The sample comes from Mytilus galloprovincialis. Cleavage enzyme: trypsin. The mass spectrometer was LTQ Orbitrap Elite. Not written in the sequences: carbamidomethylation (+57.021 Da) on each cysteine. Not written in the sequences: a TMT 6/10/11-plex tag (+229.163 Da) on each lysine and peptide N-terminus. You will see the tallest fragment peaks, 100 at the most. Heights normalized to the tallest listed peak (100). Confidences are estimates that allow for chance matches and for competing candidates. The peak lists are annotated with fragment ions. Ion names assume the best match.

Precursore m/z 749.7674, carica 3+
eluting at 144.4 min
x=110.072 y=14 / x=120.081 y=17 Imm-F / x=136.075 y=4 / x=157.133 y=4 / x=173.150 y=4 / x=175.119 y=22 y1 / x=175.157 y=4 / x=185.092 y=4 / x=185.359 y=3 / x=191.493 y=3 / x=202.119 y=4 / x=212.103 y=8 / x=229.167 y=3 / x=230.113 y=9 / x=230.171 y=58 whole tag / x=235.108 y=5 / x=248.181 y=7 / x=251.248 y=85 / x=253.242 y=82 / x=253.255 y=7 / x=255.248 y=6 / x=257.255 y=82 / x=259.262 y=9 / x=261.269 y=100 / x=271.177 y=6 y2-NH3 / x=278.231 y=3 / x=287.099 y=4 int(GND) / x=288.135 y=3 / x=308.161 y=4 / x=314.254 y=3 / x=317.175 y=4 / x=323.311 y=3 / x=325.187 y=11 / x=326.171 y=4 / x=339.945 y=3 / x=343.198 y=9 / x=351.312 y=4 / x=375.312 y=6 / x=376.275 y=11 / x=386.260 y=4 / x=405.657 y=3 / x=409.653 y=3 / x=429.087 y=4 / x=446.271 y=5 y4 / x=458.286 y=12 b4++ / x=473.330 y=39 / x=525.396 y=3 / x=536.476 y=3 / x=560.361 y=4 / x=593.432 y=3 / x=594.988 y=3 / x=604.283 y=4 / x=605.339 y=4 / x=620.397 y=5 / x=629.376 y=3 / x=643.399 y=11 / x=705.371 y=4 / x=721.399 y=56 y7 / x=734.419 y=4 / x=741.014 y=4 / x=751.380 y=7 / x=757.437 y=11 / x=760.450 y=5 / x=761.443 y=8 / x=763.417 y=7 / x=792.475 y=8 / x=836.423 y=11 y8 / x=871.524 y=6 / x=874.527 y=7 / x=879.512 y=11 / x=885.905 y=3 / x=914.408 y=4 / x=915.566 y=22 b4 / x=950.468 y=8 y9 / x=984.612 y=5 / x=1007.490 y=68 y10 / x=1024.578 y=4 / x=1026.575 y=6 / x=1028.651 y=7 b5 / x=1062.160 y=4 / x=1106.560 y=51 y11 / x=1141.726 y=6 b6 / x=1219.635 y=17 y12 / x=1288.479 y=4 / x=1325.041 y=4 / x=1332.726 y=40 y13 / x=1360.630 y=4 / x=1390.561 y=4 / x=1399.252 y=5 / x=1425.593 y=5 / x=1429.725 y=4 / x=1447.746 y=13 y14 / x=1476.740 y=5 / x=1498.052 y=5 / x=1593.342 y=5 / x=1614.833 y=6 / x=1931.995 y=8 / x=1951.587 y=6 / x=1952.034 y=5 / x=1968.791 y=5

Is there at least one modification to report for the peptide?
No, none.

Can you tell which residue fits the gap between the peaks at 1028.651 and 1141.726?
gap=113.075; residue=leucine or isoleucine (L/I); residue mass=113.084

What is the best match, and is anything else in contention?
NKVDLIVGNDGAFSAIR
Probability correct: 99%

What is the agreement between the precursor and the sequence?
The calculated value is m/z 749.7669, and the resulting error is +0.7 ppm.

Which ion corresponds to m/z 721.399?
Peak m/z 721.399 -> y7: the last 7 residues (GAFSAIR), charge 1+.

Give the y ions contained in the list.
y1, y4, y7, y8, y9, y10, y11, y12, y13 and y14.

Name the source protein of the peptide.
Kynurenine 3-monooxygenase (KMO, A0A8B6GCU5), residues 157 to 173; it is shared, with other genes numbering 1.